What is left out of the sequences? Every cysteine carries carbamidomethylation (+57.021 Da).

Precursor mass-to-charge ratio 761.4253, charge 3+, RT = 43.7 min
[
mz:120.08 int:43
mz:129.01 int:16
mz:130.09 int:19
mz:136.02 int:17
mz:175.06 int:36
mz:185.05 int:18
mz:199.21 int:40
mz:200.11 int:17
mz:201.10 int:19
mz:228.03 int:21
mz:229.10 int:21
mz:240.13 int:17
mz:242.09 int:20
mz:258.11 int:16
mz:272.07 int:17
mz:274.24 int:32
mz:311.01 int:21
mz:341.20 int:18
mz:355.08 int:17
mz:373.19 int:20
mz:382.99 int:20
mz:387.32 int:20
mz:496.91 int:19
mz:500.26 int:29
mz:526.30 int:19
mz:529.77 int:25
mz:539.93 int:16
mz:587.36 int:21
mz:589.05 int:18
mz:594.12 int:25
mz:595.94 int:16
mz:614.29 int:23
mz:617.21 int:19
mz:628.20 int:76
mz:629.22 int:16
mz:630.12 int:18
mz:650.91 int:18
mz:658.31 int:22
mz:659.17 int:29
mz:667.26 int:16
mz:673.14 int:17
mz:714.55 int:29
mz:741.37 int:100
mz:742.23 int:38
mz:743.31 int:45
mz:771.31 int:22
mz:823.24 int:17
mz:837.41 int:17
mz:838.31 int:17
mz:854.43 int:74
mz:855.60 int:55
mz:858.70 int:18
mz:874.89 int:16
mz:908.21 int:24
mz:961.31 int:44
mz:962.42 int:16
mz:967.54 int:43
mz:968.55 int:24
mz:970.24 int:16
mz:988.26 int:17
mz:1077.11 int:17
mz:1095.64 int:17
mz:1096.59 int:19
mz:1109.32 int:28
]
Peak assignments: 175.06 (y1) | 199.21 (a2) | 274.24 (y2) | 500.26 (y4) | 529.77 (b10²⁺) | 594.12 (b11²⁺) | 628.20 (y5) | 629.22 (y5 13C) | 658.31 (b12²⁺) | 741.37 (y6) | 742.23 (y6 13C) | 771.31 (b14²⁺) | 837.41 (y7-NH3) | 854.43 (y7) | 967.54 (y8) | 968.55 (y8 13C) | 1095.64 (y9)
What it could be:
1. LLTENDATEAEQLLLQLLVR 0.99
PTMs: none; Molecular formula: C100H172N26O34; Calculated monoisotopic mass: 2281.2529 Da; Bond coverage: 9 of 19; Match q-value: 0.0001; From protein: Telomere-associated protein RIF1 (Rif1, Q9XZ34); Residues: 327-346; Order not shown by the fragments: L1-A10

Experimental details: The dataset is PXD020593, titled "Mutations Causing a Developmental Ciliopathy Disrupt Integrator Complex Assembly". The study covers Drosophila melanogaster and Homo sapiens. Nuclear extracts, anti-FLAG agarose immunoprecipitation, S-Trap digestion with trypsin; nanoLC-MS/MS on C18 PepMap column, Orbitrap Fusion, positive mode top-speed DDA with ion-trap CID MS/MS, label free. Proteins were proteolysed with trypsin. Instrument: Orbitrap Fusion. MS2 resolution: low (0.5 m/z tolerance).